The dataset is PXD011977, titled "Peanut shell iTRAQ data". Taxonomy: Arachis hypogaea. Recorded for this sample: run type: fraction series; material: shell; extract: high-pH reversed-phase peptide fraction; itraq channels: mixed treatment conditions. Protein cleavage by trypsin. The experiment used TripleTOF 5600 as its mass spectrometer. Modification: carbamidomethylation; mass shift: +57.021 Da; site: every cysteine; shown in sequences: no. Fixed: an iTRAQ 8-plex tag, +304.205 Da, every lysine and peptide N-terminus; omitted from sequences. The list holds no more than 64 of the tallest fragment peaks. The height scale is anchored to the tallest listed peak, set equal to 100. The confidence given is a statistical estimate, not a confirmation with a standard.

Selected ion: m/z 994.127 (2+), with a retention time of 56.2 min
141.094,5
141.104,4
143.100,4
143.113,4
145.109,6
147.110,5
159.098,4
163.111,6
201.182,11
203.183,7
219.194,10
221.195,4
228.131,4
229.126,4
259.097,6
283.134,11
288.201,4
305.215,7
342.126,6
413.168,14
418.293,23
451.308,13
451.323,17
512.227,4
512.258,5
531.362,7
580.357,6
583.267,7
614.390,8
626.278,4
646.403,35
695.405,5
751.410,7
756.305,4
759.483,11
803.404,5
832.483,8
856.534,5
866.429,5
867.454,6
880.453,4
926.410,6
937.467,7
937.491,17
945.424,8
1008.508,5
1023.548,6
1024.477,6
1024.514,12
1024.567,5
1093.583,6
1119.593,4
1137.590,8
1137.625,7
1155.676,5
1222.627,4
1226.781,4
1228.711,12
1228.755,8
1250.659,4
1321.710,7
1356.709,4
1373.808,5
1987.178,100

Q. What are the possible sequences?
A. LLDLPLSVAFYK, 99%

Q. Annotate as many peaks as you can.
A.
418.293,b1
451.323,y1
614.390,y2
646.403,b3
759.483,b4
832.483,y4
856.534,b5
1226.781,b9
1228.711,y8
1373.808,b10